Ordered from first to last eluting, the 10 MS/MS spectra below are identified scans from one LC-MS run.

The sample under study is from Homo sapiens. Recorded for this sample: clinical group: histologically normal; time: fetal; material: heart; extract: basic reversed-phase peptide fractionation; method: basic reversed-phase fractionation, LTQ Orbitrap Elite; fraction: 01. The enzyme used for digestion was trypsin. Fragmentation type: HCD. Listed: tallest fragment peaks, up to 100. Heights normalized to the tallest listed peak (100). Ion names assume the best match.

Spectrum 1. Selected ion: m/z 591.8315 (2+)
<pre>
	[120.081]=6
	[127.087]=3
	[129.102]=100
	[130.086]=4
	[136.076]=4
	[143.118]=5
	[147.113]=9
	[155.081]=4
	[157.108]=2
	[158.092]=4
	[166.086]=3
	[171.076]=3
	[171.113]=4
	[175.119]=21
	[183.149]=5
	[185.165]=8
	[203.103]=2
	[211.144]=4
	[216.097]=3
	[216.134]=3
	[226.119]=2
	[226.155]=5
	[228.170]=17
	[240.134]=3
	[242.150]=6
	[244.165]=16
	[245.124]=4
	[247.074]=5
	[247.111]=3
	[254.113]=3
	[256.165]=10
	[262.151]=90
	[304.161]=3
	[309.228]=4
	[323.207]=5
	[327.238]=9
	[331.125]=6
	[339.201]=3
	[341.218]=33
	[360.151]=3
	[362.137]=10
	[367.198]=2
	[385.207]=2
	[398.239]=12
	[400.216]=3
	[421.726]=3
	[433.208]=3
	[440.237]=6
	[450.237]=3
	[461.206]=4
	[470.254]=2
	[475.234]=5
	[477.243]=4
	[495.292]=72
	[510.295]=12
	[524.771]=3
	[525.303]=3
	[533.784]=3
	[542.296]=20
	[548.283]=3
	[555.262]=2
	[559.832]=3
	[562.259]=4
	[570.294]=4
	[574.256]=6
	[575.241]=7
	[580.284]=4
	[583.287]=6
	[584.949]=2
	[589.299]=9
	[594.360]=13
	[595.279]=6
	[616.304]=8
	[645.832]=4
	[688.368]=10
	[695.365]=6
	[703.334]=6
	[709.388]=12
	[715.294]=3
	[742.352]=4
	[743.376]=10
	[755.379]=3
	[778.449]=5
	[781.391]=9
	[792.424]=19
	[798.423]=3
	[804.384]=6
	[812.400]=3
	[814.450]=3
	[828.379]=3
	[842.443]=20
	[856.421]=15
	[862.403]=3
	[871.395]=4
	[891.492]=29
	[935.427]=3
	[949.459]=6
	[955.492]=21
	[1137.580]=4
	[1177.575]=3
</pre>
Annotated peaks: 129.10: y1-18, 130.09: y1-17, 147.11: y1, 211.14: b2-17, 226.16: y2-18, 228.17: b2, 244.17: y2, 309.23: b3-18, 323.21: y3-18, 327.24: b3, 341.22: y3, 362.14: internal VM[+15.9949]D, 398.24: y4, 421.73: b8^2+, 461.21: internal VM[+15.9949]DV, 470.25: b9^2+, 495.29: y5, 510.30: y10-64^2+, 525.30: b5-64, 533.78: y10-17^2+, 542.30: y10^2+, 559.83: precursor-64^2+, 589.30: b5, 594.36: y6, 688.37: b6, 709.39: y7, 778.45: b8-64, 792.42: y8-64, 814.45: a8, 842.44: b8, 856.42: y8, 891.49: y9-64, 955.49: y9
Call: VKVM[+15.9949]DVPGPPK
Reliability: almost certain, 99%

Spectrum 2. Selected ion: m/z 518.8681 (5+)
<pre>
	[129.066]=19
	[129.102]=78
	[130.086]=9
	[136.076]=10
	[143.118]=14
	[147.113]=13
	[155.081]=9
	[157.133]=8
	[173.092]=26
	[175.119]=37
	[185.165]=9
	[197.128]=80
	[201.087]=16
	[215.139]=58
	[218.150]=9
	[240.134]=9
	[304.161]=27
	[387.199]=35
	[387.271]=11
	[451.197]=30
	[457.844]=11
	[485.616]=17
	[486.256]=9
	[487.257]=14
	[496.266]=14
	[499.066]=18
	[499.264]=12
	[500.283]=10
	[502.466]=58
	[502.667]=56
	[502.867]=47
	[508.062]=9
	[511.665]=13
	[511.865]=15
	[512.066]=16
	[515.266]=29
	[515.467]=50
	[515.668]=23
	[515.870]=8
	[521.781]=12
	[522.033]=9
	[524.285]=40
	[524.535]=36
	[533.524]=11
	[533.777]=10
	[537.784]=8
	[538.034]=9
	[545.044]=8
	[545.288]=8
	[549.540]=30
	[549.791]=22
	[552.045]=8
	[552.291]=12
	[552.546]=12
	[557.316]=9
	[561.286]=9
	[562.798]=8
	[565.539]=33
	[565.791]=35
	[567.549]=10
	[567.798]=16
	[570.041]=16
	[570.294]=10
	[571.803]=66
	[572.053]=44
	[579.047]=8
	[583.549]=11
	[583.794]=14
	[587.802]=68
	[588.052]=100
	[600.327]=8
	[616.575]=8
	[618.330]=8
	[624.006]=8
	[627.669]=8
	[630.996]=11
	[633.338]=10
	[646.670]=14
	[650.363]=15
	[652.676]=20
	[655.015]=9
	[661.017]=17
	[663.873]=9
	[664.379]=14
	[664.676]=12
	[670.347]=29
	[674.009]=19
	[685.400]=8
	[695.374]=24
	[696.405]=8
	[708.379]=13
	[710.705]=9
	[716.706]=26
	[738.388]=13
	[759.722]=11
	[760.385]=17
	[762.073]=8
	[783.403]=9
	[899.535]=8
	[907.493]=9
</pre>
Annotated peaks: 175.12: y1, 215.14: a2, 304.16: y2, 387.20: y3-64, 451.20: y3, 500.28: y4-64, 515.27: precursor-18^5+, 515.47: precursor-17^5+, 515.67: precursor-17^5+ iso1, 515.87: precursor-17^5+ iso2, 545.29: y12^3+, 631.00: y14^3+, 633.34: b15^3+, 674.01: y15^3+, 716.71: y16^3+, 759.72: y17^3+, 783.40: y18^3+
Call: EIAEKEKERIEREKEELM[+15.9949]ER
Reliability: almost certain, 99%

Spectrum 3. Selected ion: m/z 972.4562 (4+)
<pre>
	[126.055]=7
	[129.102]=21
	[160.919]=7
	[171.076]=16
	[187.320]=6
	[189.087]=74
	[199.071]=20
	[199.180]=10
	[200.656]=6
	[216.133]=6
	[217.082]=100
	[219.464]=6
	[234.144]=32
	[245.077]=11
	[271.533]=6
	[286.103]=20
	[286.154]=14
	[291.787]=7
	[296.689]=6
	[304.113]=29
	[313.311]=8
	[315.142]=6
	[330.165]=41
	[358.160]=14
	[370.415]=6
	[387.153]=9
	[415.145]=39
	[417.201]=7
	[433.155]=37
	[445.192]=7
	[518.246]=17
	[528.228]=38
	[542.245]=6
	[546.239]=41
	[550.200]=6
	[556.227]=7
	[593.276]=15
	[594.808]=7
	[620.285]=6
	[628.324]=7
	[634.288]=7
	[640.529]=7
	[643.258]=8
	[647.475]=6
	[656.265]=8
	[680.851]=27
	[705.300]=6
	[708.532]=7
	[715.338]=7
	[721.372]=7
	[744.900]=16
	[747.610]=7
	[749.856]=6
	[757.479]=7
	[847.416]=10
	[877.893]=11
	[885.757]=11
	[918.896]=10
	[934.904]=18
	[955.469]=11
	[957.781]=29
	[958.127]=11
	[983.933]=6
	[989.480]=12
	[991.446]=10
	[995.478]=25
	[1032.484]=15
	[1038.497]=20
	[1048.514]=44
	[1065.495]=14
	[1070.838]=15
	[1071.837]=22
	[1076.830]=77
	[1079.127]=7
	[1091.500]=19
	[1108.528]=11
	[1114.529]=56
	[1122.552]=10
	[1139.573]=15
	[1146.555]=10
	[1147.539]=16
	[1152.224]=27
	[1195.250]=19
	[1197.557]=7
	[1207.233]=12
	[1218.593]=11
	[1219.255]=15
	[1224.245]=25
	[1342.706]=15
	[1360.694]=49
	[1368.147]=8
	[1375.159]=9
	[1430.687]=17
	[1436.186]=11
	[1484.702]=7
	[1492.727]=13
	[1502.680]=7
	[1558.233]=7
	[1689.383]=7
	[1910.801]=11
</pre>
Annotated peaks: 129.10: y1-18, 189.09: a2, 199.07: b2-18, 216.13: y2-18, 217.08: b2, 234.14: y2, 245.08: internal DE, 286.10: b3-18, 304.11: b3, 330.17: internal SEL, 358.16: internal IDE, 415.15: b4-18, 417.20: y7-17^2+, 433.16: b4, 445.19: internal DELS, 518.25: a5, 528.23: b5-18, 546.24: b5, 593.28: y5, 680.85: y12^2+, 721.37: y6, 744.90: y13^2+, 847.42: y21^3+, 885.76: y22^3+, 957.78: y24^3+, 995.48: y25^3+, 1038.50: y26^3+, 1048.51: y9, 1076.83: y27^3+, 1114.53: y28^3+, 1139.57: y19^2+, 1152.22: y29^3+, 1224.25: y31^3+, 1360.69: y12, 1492.73: y25^2+
Call: SESELIDELSEDFDRSEC[+57.0215]KEKPSKPTEKTEESK
Reliability: almost certain, 99%

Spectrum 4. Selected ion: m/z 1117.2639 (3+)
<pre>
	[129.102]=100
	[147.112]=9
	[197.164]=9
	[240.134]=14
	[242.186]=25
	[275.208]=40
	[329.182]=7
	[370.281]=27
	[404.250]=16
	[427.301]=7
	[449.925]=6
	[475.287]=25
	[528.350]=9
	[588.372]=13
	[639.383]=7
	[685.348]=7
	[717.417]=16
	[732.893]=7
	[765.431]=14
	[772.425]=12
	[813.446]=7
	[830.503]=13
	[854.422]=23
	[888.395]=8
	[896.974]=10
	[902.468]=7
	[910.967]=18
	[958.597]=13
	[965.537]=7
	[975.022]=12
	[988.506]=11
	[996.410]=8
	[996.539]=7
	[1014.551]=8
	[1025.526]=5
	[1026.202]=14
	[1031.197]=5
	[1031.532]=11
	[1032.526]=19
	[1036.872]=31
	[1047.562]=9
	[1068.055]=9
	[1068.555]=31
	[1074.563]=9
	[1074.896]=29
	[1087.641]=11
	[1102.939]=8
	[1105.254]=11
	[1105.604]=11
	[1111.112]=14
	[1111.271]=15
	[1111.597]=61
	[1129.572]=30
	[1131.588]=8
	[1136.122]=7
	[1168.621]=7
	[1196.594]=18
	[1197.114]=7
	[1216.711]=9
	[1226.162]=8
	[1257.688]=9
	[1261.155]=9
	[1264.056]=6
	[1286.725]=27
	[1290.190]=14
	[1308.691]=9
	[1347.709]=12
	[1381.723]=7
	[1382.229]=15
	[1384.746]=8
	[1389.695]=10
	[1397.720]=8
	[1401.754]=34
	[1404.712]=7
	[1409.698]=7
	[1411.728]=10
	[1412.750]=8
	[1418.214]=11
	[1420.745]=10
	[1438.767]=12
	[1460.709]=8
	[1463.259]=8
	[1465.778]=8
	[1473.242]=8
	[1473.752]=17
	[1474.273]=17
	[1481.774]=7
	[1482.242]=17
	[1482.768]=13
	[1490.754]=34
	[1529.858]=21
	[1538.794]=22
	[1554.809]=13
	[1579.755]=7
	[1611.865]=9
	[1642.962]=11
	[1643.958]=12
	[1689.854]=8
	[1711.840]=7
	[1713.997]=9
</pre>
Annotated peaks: 129.10: y1-18, 147.11: y1, 242.19: b2, 275.21: y2, 329.18: internal AEK, 370.28: b3, 404.25: y3, 427.30: b4, 475.29: y4, 528.35: b5, 588.37: y5, 639.38: b6-18, 717.42: y6, 765.43: y13^2+, 772.43: b7, 813.45: y14-17^2+, 830.50: y7, 854.42: b15^2+, 902.47: b16-17^2+, 910.97: b16^2+, 958.60: y8, 965.54: y17^2+, 975.02: b17^2+, 996.54: b9-18, 1014.55: b9, 1032.53: b18^2+, 1036.87: y27^3+, 1068.06: b19^2+, 1074.56: y28^3+, 1074.90: y28^3+ iso1, 1087.64: y9, 1111.11: y19^2+, 1111.27: precursor-18^3+, 1111.60: precursor-17^3+, 1129.57: b10, 1168.62: y20^2+, 1196.59: b21^2+, 1257.69: b11, 1286.73: y11, 1308.69: b23-17^2+, 1381.72: b24^2+, 1382.23: b24^2+ iso1, 1384.75: y12-17, 1401.75: y12, 1411.73: y24^2+, 1420.75: b12, 1473.75: b26^2+, 1481.77: y26-18^2+, 1482.24: y26-17^2+, 1490.75: y26^2+, 1529.86: y13, 1554.81: y27^2+, 1642.96: y14, 1643.96: y14 iso1, 1689.85: b15-18, 1714.00: y15
Call: KLKGTEDELDKYSEALKDAQEKLELAEKK
Reliability: almost certain, 99%

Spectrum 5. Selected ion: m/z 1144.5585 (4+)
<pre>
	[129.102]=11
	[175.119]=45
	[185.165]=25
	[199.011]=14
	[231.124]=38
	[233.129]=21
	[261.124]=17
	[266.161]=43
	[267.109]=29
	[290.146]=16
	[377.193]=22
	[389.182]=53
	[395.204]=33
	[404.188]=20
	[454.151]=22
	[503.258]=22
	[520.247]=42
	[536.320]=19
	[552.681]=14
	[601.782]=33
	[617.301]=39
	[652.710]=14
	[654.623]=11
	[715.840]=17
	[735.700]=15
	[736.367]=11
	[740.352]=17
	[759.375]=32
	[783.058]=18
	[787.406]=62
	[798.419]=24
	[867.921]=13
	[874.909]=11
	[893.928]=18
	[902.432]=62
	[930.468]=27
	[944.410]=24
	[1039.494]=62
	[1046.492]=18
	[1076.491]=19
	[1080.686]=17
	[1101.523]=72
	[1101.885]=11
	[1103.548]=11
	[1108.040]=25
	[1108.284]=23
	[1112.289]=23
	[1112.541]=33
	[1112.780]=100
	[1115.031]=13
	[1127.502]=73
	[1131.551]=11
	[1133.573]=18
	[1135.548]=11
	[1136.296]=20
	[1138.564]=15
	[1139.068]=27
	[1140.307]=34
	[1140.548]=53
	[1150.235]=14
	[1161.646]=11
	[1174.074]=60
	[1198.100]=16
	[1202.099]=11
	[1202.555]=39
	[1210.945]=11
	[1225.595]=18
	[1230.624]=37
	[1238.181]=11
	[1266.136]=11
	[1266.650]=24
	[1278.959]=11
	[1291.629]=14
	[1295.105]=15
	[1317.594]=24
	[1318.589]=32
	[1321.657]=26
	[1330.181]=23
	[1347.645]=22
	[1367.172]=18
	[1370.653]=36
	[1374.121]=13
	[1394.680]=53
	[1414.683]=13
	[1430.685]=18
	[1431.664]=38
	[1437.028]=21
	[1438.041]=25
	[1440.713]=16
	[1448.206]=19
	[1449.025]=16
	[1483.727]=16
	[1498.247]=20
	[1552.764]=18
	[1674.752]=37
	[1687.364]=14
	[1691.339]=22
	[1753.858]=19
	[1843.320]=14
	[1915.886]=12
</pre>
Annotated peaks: 175.12: y1, 266.16: b2, 267.11: internal HE, 290.15: y2, 377.19: b3-18, 395.20: b3, 404.19: y3, 503.26: y4, 520.25: y9^2+, 601.78: y10^2+, 617.30: y5, 715.84: y12^2+, 735.70: b19^3+, 759.38: b20^3+, 783.06: b21^3+, 787.41: y7, 893.93: y15^2+, 902.43: y8, 944.41: b8, 1039.49: y9, 1046.49: b18^2+, 1112.29: y39^4+, 1112.54: y39^4+ iso1, 1138.56: b20^2+, 1139.07: b20^2+ iso1, 1174.07: b21^2+, 1202.56: y10, 1210.95: y32^3+, 1230.62: b22^2+, 1266.14: b23^2+, 1317.59: y11, 1318.59: y11 iso1, 1321.66: b24-17^2+, 1330.18: b24^2+, 1370.65: y24^2+, 1394.68: b25^2+, 1430.69: y12, 1437.03: y38^3+, 1498.25: y26^2+, 1915.89: y16
Call: KHEAFESDLAAHQDRVEQIAAIAQELNELDYHDAVNVNDR via the M+1 peak
Reliability: highly likely, 90%

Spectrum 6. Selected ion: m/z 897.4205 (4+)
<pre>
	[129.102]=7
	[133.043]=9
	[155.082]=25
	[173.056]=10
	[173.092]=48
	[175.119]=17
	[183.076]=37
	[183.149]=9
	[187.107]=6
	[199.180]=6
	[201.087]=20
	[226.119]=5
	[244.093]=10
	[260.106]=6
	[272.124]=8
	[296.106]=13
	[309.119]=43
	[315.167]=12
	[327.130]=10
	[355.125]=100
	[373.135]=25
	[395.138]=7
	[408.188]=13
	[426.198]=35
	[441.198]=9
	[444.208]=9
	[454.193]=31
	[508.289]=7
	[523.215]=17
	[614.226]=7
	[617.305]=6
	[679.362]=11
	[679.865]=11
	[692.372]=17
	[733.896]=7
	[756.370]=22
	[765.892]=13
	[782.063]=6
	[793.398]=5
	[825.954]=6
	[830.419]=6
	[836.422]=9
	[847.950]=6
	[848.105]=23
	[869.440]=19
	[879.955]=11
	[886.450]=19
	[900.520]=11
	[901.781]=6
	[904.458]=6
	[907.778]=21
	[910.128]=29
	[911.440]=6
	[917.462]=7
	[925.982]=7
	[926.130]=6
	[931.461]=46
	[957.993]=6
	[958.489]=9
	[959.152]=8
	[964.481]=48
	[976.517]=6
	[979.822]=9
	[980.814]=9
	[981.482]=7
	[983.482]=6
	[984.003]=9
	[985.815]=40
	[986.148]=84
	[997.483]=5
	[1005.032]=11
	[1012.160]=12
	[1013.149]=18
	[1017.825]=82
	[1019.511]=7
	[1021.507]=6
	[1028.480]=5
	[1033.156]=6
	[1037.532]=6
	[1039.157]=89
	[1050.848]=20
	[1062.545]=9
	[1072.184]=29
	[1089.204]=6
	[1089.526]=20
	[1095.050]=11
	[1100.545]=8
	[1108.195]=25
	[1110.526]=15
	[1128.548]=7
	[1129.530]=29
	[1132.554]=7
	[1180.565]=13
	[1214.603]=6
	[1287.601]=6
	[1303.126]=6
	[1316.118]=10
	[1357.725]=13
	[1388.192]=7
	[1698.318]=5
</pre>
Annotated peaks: 133.04: immonium C(cam), 173.06: internal GD, 173.09: a2, 175.12: y1, 183.08: b2-18, 201.09: b2, 244.09: internal AGD, 260.11: internal VC[+57.0215], 272.12: internal GDV, 315.17: internal GTGV, 355.13: b4-18, 373.14: b4, 395.14: internal C[+57.0215]YA, 454.19: b5-18, 508.29: y4, 614.23: b6-18, 692.37: y6-64, 733.90: y12-64^2+, 756.37: y6, 765.89: y12^2+, 782.06: y20^3+, 830.42: y13^2+, 836.42: y21^3+, 847.95: y14-64^2+, 869.44: y22^3+, 879.96: y14^2+, 907.78: y23^3+, 931.46: y24^3+, 957.99: y16^2+, 958.49: y16^2+ iso1, 985.82: y25^3+, 986.15: y25^3+ iso1, 1039.16: y26^3+, 1072.18: y27^3+, 1110.53: y28^3+, 1128.55: y9, 1129.53: y29^3+
Call: EAGDVC[+57.0215]YADVYRDGTGVVEFVRKEDM[+15.9949]TYAVR
Reliability: almost certain, 99%

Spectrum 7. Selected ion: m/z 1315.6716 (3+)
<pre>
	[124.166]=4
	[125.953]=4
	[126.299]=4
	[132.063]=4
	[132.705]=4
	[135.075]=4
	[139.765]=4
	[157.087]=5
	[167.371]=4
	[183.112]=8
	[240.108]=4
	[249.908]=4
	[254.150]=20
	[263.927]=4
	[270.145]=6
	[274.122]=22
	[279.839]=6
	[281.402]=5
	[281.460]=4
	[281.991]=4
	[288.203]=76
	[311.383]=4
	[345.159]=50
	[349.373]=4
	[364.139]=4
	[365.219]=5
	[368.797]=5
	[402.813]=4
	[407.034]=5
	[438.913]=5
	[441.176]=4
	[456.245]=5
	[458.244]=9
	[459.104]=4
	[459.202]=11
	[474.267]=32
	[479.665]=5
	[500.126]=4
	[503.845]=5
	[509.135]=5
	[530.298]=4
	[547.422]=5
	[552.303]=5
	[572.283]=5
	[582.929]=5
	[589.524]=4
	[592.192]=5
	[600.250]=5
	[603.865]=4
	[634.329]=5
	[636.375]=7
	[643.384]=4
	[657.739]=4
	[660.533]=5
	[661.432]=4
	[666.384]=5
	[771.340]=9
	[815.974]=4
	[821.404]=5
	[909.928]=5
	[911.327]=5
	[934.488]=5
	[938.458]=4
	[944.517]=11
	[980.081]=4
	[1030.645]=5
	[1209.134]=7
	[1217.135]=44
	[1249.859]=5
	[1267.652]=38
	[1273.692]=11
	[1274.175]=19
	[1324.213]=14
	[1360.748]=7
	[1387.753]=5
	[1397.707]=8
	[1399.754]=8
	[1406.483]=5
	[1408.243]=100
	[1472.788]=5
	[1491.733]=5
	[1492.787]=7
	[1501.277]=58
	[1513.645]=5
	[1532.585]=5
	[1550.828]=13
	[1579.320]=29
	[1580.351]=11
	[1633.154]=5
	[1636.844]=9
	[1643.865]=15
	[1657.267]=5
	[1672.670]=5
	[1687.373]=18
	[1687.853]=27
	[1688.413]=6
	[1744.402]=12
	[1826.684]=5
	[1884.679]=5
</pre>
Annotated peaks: 270.15: internal PAT, 274.12: b2, 288.20: y2, 345.16: b3, 458.24: b4, 459.20: internal C[+57.0215]AIN, 474.27: y4, 572.28: b5, 634.33: y11^2+, 771.34: b7-17, 944.52: y8, 1217.14: y22^2+, 1267.65: y11, 1273.69: y23^2+, 1324.21: y24^2+, 1399.75: y26-17^2+, 1408.24: y26^2+, 1472.79: y27^2+, 1492.79: y28-17^2+, 1501.28: b29^2+, 1550.83: y29^2+, 1579.32: y30^2+, 1643.87: y31^2+, 1687.37: y32^2+, 1744.40: y33^2+
Call: IC[+57.0215]AINSEGVGEPATLPGSVVAQERIEPPEIELDADLR
Reliability: highly likely, 90%

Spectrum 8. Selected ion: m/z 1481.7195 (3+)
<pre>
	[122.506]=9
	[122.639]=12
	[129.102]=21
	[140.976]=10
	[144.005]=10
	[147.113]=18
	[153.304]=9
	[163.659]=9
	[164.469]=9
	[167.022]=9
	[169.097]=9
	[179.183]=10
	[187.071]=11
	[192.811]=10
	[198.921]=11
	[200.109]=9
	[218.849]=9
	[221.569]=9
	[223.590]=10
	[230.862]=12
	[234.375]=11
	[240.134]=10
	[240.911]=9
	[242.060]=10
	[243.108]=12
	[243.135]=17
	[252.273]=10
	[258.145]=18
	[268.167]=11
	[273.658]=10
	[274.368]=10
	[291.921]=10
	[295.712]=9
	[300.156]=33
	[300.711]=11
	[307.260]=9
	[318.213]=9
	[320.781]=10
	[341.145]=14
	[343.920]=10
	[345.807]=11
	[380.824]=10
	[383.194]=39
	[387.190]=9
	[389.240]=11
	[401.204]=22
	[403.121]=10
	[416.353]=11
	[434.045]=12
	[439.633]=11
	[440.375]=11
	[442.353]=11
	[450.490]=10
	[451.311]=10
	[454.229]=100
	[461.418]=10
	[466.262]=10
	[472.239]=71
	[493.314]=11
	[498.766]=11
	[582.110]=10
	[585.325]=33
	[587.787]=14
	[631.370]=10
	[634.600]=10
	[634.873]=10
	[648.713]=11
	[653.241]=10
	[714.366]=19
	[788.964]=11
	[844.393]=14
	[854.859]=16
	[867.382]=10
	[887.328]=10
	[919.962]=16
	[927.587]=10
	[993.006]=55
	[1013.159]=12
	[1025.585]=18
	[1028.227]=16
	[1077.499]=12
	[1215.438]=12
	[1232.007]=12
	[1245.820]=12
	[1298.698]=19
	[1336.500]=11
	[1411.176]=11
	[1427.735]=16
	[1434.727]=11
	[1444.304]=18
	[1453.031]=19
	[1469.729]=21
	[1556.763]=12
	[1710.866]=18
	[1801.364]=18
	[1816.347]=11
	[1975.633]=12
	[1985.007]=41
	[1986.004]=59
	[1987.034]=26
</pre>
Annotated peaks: 129.10: y1-18, 147.11: y1, 187.07: b2, 258.15: y2-18, 300.16: b3, 383.19: b4-18, 387.19: internal EKE, 389.24: y3, 401.20: b4, 454.23: b5-18, 472.24: b5, 585.33: b6, 631.37: y5, 714.37: b7, 993.01: y16^2+, 1427.74: y11, 1469.73: b14, 1556.76: b15, 1985.01: y16, 1986.00: y16 iso1
Call: DALTAIEKPTGDEQSSGC[+57.0215]LENQLPAFLEELC[+57.0215]HEKEILEK via the M+1 peak
Reliability: highly likely, 85%
Other contenders: something else (less likely, 15%)

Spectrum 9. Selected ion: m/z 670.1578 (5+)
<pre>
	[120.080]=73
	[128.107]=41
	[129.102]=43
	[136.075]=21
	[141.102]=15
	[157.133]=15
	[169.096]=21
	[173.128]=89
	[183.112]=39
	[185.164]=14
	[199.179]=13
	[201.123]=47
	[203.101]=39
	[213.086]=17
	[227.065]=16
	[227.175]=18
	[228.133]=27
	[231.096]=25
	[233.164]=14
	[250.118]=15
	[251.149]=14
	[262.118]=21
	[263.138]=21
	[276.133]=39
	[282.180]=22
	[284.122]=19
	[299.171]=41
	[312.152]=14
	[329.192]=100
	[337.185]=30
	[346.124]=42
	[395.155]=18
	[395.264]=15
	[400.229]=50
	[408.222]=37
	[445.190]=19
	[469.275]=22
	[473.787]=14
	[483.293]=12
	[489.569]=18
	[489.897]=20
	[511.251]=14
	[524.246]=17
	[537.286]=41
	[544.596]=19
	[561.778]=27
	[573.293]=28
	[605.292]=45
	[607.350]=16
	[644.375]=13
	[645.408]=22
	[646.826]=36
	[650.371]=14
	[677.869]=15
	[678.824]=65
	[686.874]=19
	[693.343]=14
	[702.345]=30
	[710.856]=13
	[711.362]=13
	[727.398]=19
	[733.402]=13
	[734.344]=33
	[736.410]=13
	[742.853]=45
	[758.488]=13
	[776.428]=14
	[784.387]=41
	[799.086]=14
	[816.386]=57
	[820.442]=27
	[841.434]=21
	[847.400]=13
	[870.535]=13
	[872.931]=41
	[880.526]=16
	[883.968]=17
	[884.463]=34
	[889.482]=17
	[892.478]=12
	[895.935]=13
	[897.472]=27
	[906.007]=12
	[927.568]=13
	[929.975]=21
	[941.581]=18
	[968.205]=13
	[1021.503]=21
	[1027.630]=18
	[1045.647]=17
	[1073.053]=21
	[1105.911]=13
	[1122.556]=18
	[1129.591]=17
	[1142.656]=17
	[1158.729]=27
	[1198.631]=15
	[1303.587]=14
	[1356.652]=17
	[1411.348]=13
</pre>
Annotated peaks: 120.08: immonium F, 173.13: a2, 183.11: b2-18, 201.12: b2, 282.18: internal PAL, 284.12: internal DPA, 312.15: b3-18, 329.19: y3, 346.12: internal TED, 395.26: internal PALI, 400.23: y4, 445.19: b4, 511.25: y9^2+, 537.29: y5, 544.60: y14^3+, 561.78: y10^2+, 573.29: y11-64^2+, 605.29: y11^2+, 645.41: internal PALILH, 646.83: y12-64^2+, 650.37: y6, 678.82: y12^2+, 686.87: b13-18^2+, 710.86: y13-64^2+, 711.36: y13-64^2+ iso1, 734.34: y13-17^2+, 736.41: b14-18^2+, 742.85: y13^2+, 784.39: y14-64^2+, 799.09: y21^3+, 816.39: y14^2+, 820.44: y8-64, 872.93: y15^2+, 968.21: y26^3+, 1021.50: y9, 1073.05: y19^2+, 1122.56: y10, 1129.59: y20^2+, 1356.65: y12
Call: VTEDPALILHLTSVLLFQFSTHSM[+15.9949]LHAPGR
Reliability: almost certain, 99%

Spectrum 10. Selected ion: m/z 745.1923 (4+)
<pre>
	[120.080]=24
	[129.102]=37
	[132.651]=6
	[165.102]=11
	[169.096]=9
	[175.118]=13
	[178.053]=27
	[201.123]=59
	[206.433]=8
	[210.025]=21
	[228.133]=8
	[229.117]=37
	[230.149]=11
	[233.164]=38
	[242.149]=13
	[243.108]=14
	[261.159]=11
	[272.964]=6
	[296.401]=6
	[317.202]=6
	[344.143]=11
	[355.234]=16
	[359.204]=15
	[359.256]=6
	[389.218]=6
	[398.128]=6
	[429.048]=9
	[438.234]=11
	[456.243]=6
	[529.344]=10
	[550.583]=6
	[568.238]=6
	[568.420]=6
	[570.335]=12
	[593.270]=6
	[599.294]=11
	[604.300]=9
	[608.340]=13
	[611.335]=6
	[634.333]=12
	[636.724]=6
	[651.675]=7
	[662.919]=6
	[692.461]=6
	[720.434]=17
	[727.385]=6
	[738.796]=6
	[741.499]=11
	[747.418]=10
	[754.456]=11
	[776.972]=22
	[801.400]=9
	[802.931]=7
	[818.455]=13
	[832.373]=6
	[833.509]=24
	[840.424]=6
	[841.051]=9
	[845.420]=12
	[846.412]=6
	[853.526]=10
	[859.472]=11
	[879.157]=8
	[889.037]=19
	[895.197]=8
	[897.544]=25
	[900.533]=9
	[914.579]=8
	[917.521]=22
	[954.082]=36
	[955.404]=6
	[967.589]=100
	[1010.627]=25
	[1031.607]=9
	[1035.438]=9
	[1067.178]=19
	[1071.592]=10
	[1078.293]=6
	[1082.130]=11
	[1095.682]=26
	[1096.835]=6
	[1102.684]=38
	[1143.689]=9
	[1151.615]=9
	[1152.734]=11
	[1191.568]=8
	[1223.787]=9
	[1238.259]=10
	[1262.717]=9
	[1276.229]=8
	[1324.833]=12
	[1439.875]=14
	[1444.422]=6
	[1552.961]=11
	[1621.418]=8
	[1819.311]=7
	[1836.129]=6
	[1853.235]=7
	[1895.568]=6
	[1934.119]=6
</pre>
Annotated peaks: 120.08: immonium F, 175.12: y1, 201.12: internal LD-28, 228.13: internal GVA, 229.12: internal LD, 230.15: internal TK, 233.16: a2, 242.15: internal LQ, 243.11: internal QN, 261.16: b2, 355.23: internal LLQ, 389.22: b3, 529.34: y5, 662.92: y12^2+, 720.43: y13^2+, 741.50: y7, 776.97: y14^2+, 833.51: y15^2+, 845.42: b8, 853.53: y8-17, 889.04: y16-17^2+, 897.54: y16^2+, 954.08: y17^2+, 967.59: y9, 1010.63: y18^2+, 1067.18: y19^2+, 1071.59: b10, 1095.68: y10, 1102.68: y20^2+, 1223.79: y11, 1238.26: y23^2+, 1324.83: y12, 1439.88: y13, 1552.96: y14
Call: IFQNN[+0.9840]GVALLLQLLDTKKPELVLAAVR
Reliability: highly likely, 90%
Other contenders: IFQN[+0.9840]NGVALLLQLLDTKKPELVLAAVR (less likely, 5%)
The doubt is over which residue is modified.